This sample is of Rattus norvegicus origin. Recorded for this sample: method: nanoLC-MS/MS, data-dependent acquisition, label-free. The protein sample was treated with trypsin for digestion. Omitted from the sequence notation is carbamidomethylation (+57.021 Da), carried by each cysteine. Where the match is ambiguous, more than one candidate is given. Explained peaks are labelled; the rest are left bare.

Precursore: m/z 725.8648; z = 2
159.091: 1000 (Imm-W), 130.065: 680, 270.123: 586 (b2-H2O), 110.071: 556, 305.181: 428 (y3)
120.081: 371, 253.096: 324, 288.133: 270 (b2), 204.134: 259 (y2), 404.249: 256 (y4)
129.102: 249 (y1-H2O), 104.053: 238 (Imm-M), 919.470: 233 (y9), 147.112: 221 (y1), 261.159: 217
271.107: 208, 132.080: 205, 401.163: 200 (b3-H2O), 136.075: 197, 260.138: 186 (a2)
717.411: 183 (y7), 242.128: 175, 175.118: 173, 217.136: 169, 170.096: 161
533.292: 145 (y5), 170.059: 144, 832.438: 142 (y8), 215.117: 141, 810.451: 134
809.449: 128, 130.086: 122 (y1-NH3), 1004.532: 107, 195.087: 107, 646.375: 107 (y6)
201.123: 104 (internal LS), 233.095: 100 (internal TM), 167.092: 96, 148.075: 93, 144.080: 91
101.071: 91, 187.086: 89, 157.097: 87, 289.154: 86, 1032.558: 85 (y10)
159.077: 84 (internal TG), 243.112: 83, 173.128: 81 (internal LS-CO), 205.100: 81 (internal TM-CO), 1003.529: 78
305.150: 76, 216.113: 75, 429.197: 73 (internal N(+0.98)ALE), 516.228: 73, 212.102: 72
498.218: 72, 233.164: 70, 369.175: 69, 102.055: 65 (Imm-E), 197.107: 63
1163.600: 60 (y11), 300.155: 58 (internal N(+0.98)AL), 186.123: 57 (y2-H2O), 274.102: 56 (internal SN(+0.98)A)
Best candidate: WTMLSN(+0.98)ALEVTGK
Probability: 0.99
Modified residues: deamidation on N6
Mass error: -1.6 ppm
Explained intensity: 51%
Backbone bonds with an ion: 11 of 12
Taxon: Rattus norvegicus